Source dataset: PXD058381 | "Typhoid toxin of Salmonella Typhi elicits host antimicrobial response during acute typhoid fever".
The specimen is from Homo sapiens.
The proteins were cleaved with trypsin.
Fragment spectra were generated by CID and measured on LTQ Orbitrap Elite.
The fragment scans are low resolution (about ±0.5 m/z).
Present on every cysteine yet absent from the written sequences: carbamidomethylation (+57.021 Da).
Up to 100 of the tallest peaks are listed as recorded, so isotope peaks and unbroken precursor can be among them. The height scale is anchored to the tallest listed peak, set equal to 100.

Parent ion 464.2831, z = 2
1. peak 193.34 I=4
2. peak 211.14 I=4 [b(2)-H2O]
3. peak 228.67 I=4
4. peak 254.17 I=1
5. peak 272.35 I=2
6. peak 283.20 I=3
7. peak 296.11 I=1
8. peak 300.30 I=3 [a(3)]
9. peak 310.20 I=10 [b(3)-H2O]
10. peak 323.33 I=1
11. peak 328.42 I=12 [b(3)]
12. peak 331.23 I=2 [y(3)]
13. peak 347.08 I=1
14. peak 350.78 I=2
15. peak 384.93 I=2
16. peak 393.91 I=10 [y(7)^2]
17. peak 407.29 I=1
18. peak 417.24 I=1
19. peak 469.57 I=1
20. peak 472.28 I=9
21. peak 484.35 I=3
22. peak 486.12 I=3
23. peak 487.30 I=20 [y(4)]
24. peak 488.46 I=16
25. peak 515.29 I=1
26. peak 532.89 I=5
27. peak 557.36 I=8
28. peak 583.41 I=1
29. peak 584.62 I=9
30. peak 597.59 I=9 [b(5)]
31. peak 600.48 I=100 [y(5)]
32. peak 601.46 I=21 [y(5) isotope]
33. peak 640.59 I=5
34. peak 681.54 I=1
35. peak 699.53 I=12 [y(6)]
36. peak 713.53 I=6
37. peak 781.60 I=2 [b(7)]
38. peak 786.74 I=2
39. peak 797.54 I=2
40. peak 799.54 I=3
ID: [Formyl]-ISVIRPSK
Match confidence: fairly high
Also possible: IS[Formyl]VIRPSK (very low)
The fragments leave the site open.
Modifications: formylation on the N-terminus; Monoisotopic mass: 926.5549 Da; Error: -3.5 ppm; Explained intensity: 67%; Protein match: Complement factor B (CFB, P00751); Location: 499-506; Protein's organism: Homo sapiens; Residues whose order the peaks leave open: P6-S7